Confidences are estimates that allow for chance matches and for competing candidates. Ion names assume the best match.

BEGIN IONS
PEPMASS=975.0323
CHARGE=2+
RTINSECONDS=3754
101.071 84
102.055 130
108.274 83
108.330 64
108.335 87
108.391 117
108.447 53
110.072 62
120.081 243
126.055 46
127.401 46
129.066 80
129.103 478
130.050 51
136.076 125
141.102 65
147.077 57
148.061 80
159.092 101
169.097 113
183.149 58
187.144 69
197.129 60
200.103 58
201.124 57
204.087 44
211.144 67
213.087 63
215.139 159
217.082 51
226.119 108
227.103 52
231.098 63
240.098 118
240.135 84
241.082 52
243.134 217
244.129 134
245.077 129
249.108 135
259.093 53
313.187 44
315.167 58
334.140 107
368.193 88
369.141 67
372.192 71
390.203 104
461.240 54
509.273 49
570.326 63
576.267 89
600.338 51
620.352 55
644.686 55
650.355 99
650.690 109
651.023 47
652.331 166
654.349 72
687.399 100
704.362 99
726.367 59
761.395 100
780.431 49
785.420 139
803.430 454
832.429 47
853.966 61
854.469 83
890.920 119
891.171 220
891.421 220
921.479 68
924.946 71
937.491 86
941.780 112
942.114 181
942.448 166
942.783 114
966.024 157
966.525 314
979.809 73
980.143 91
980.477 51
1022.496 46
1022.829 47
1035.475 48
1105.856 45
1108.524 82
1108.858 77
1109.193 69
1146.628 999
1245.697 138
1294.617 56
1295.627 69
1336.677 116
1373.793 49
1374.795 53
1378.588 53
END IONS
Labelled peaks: 102.055 is a1, 120.081 is F immonium, 215.139 is a2, 243.134 is b2, 315.167 is int ADK, 334.140 is int FAD, 372.192 is b3-18, 390.203 is b3, 461.240 is b4, 576.267 is b5, 620.352 is y5, 687.399 is y12^2+, 704.362 is b6, 780.431 is y14^2+, 785.420 is b7-18, 803.430 is b7, 853.966 is y15^2+, 854.469 is y15^2+ M+1, 921.479 is y8, 966.024 is parent-18^2+, 966.525 is parent-17^2+, 1146.628 is y10, 1245.697 is y11, 1373.793 is y12, 1374.795 is y12 M+1
Leading candidate: ELFADKVPKTAENFRAL
Confidence in the match: near certain
Also possible: n/a
Modified residues: none | Precursor mass error: +4.2 ppm | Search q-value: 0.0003 | From protein: Peptidyl-prolyl cis-trans isomerase A (Ppia, P17742) | Protein positions: 23-39 | Observed mass: 1948.050 Da | Order taken from the database: E1-L2, P8-K9, T10-E12, N13-L17

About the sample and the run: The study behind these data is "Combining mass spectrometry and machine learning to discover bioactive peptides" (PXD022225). Material from Mus musculus was analysed. Conditions of this sample: material: brain; strain: C57BL/KS; genotype: Lepr db/+; health: lean control; time: age 15 weeks. The peptides were not produced by a protease digestion step. Fragmentation method: HCD.